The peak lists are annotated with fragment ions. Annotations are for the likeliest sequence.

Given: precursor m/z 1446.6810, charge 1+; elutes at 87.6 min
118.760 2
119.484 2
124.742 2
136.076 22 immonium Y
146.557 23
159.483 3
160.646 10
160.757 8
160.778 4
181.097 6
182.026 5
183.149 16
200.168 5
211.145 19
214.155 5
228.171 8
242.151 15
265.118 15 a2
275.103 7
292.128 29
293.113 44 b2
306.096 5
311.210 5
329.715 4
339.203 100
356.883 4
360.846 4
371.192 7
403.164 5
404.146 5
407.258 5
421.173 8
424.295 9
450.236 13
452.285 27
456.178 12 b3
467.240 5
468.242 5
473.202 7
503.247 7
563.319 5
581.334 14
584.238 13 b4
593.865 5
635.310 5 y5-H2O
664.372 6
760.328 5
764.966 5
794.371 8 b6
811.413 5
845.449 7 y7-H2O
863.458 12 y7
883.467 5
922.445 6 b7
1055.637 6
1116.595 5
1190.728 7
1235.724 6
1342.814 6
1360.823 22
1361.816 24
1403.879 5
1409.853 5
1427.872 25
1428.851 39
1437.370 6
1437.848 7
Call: YEYQPLQIETY
Probability: 0.99
Protein match: CDK-activating kinase assembly factor MAT1 (MNAT1, P51948); Position in protein: 246-256; Observed mass: 1445.674 Da

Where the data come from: Sample from Homo sapiens. Sample details: clinical group: acute myeloid leukemia; extract: HLA-bound peptides (immunoprecipitation). The experiment did not involve protease digestion of the sample. Fragmented using HCD.